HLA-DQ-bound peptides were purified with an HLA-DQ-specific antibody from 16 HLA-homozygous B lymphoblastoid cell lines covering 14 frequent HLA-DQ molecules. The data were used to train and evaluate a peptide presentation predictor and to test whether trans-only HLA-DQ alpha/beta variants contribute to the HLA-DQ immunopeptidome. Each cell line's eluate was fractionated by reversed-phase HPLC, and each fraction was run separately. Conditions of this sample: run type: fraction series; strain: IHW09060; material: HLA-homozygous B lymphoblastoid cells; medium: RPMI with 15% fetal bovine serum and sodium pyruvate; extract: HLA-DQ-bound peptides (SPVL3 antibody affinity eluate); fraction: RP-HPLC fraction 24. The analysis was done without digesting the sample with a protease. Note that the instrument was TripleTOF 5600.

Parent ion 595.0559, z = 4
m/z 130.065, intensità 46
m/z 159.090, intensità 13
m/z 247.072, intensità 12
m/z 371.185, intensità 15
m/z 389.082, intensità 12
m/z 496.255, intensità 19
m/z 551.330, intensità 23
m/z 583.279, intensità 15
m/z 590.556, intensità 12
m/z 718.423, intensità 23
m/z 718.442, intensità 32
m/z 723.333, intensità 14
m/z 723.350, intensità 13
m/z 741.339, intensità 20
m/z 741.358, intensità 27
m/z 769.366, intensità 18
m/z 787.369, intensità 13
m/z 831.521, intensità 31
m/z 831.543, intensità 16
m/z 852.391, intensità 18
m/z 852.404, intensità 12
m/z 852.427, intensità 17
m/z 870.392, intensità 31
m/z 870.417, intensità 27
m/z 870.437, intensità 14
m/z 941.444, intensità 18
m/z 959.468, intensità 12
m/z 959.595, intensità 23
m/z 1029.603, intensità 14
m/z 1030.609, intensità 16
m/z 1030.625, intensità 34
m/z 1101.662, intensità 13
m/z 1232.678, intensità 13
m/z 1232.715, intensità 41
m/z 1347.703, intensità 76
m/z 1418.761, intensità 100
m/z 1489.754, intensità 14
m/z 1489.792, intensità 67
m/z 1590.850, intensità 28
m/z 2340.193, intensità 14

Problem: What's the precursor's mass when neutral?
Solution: Neutral mass = 4 × (m/z − 1.00728) = 2376.194 Da.

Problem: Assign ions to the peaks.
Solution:
- y5, 718.442
- y6 +I, 831.521
- y7 +Q, 959.595
- y8 +A, 1030.609
- y9 +A, 1101.662
- y9^2+, 551.330
- y10 +M, 1232.678
- y11 +D, 1347.703
- y12 +A, 1418.761
- y13 +A, 1489.792
- y14 +T, 1590.850
- b6, 787.369
- b8 +TA, 959.468
- b4-18, 496.255
- b5-18, 583.279
- b6-18, 769.366
- b7-18, 870.417
- b8-18, 941.444
- precursor-18^4+, 590.556
- internal DM, 247.072
- immonium W, 159.090

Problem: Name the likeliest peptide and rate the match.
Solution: EDLRSWTAADMAAQITKRKW
Assignment confidence: 99%

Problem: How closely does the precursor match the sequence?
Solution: We calculate m/z 595.0575, so the error is -2.7 ppm.

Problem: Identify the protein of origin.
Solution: HLA class I histocompatibility antigen, A alpha chain (HLA-A, P04439), residues 152 to 171; the same sequence is also encoded elsewhere (other genes: 1).

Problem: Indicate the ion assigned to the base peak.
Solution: The ion y12 accounts for m/z 1418.761: the last 12 residues (ADMAAQITKRKW), charge 1+.

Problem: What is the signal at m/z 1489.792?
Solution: The peak at m/z 1489.792 is y13: the last 13 residues (AADMAAQITKRKW), charge 1+.